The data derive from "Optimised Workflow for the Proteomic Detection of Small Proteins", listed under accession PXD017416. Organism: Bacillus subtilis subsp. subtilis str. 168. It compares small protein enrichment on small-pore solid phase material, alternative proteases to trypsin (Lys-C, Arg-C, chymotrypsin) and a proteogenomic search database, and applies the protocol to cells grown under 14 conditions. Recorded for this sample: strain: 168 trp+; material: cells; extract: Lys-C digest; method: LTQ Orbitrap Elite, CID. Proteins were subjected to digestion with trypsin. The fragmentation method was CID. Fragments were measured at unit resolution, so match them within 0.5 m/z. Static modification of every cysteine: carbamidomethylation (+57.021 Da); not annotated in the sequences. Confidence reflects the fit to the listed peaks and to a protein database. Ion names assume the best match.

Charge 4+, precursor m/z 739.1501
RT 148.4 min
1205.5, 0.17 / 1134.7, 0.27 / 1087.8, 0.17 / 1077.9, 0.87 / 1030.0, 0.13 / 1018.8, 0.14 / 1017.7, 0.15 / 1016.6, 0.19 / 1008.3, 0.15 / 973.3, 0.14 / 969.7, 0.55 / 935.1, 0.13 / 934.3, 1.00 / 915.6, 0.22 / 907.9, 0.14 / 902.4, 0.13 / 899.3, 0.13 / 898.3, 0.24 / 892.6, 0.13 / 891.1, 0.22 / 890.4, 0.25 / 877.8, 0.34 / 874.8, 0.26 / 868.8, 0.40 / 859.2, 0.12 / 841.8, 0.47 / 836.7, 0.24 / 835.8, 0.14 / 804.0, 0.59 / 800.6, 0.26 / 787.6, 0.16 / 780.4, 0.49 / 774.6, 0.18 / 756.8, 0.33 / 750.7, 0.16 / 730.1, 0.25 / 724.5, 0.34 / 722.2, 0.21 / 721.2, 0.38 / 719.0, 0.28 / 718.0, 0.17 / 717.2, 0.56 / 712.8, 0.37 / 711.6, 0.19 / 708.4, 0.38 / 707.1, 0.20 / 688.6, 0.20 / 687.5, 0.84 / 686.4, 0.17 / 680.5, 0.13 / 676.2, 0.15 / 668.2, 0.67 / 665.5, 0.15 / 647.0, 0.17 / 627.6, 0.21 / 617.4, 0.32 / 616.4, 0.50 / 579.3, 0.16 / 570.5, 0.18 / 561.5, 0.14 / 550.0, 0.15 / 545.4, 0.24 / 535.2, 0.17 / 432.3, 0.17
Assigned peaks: y4 at 432.3; y5 +L at 545.4; y6 +A at 616.4; y7 +A at 687.5; y8 +I at 800.6; y9 +D at 915.6; y10 +T at 1016.6; y11 +A at 1087.8; y14^2 +CSI at 724.5; y19^2 at 1008.3; b6 at 711.6; b11^2 at 627.6; b12^2 +P at 676.2; b15^2 +RCS at 877.8; b16^2 +I at 934.3; b17^2 +A at 969.7; b19^2 +TD at 1077.9; b20^3 +I at 756.8; b22^2 +AA at 1205.5; b22^3 at 804.0; b23^3 +L at 841.8; b10^2 or a5 at 570.5; y7 isotope at 688.6; y10 isotope at 1017.7
Peptide call: TNRLIIIDEANPRCSIATDIAALVADK
Conf.: toss-up, 50%
Alternatives: TNRLIIIDEANPRCSIATDIAAIVADK - toss-up, 50%
Observed mass: 2952.571 Da